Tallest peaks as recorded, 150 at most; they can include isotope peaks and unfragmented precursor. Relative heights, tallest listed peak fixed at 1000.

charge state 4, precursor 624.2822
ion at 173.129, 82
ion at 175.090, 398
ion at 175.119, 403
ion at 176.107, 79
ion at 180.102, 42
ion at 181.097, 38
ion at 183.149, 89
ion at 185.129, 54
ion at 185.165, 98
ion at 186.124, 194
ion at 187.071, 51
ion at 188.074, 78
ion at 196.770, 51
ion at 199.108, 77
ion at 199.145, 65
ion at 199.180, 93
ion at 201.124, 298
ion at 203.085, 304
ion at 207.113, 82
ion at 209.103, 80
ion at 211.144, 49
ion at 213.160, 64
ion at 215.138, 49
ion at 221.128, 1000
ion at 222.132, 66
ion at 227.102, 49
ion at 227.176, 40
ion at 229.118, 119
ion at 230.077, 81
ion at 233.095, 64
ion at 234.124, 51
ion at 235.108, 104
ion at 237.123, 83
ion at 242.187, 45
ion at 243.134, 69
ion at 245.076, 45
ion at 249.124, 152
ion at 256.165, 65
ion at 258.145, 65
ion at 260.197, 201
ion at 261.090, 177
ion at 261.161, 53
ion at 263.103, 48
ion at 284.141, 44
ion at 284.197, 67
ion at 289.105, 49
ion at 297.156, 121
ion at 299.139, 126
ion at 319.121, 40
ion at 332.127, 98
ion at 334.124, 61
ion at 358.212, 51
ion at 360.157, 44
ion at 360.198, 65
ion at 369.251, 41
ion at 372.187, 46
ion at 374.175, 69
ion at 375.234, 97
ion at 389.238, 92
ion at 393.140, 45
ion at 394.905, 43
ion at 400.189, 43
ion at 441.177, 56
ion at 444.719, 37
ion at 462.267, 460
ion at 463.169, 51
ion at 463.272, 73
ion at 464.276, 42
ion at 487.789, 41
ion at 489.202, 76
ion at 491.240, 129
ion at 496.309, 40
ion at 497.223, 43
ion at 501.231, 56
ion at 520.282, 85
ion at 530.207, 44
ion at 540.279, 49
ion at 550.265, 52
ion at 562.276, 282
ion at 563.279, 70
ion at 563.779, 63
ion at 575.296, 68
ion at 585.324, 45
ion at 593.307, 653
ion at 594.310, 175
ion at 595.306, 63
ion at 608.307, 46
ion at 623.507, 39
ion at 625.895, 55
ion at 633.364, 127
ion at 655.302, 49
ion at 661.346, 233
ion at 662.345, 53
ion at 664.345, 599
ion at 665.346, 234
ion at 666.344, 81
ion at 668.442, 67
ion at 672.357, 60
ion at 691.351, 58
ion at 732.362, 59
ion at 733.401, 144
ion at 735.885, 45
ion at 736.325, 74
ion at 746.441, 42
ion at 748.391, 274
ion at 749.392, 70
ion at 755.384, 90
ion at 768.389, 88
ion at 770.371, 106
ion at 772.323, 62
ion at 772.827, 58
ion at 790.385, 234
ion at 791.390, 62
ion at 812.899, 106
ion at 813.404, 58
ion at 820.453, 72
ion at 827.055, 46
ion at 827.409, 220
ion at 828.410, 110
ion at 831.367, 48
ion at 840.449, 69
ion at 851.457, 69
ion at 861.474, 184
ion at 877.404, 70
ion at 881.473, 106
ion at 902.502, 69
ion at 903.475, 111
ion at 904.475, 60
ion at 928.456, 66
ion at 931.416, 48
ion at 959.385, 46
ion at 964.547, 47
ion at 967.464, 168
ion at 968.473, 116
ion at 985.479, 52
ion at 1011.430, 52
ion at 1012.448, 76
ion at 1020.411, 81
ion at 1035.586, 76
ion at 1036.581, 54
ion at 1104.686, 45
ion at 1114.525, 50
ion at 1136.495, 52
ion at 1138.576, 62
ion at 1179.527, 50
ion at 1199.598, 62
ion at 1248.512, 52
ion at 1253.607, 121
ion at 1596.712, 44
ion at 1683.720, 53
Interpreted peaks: 175.119 -> y1 +R; 375.234 -> y3 +SL; 462.267 -> y4 +S; 593.307 -> y5 +M; 297.156 -> y5(2+); 664.345 -> y6 +A; 827.409 -> y7 +Y; 928.456 -> y8 +T; 985.479 -> y9 +G; 203.085 -> b2 +AM; 334.124 -> b3 +M; 463.169 -> b4 +E; 1020.411 -> b10; 1248.512 -> b12 +ID; 358.212 -> y3-NH3; 575.296 -> y5-H2O; 967.464 -> y9-H2O; 1114.525 -> y10-H2O; 175.090 -> a2; 332.127 -> MEA internal; 372.187 -> AGKD internal; 463.272 -> y4 isotope; 464.276 -> y4 2nd isotope; 594.310 -> y5 isotope; 665.346 -> y6 isotope; 666.344 -> y6 2nd isotope; 828.410 -> y7 isotope; 968.473 -> y9-H2O isotope
Putative peptide: AMMEAGKDEGIDNFGTYAMSSLR (99%)
Calculated monoisotopic mass: 2493.0974 Da | Bonds covered: 13 of 22 | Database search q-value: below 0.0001 | Protein: Dimethylglycine dehydrogenase, mitochondrial (dmgdh, A0A8C4DC00) | Location: 702-724 | Measured neutral mass: 2493.100 Da | Order not shown by the fragments: A1-M2, A5-G10, I11-D12, N13-F14, S21-L22

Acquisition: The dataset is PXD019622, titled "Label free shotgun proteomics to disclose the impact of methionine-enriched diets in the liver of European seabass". Material from Dicentrarchus labrax was analysed. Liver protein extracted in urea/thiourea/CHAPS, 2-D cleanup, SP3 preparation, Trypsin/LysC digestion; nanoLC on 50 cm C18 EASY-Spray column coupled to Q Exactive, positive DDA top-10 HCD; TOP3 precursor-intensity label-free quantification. Peptides were generated by digestion with trypsin. The experiment used Q Exactive as its mass spectrometer.